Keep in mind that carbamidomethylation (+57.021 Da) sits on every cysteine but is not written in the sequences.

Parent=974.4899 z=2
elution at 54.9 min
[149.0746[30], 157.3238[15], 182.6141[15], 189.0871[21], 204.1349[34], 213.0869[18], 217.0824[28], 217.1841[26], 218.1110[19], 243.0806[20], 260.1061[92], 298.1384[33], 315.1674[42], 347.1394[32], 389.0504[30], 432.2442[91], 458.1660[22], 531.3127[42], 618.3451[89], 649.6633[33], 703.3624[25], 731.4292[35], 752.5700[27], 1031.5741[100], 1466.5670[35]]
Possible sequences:
  MQSELDNVNSVLSVVEGK - 90%
Modifications: none; Bonds covered: 8 of 17; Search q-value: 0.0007; Source protein: Myosin-9 (LOC106586497, A0ABM3DVN7); Organism: Salmo salar; Measured neutral mass: 1946.965 Da
Annotated peaks:
[149.0746[30] "none", 157.3238[15] "none", 182.6141[15] "none", 189.0871[21] "internal SE-28", 204.1349[34] "y2", 213.0869[18] "none", 217.0824[28] "internal SE", 217.1841[26] "none", 218.1110[19] "none", 243.0806[20] "b2-17", 260.1061[92] "b2", 298.1384[33] "none", 315.1674[42] "y3-18", 347.1394[32] "b3", 389.0504[30] "none", 432.2442[91] "y4", 458.1660[22] "b4-18", 531.3127[42] "y5", 618.3451[89] "y6", 649.6633[33] "none", 703.3624[25] "none", 731.4292[35] "y7", 752.5700[27] "none", 1031.5741[100] "y10", 1466.5670[35] "none"]

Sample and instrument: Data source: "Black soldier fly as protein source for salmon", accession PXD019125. Material from Salmo salar was analysed. Enzyme used for proteolysis: trypsin. Measured on Q Exactive (HCD).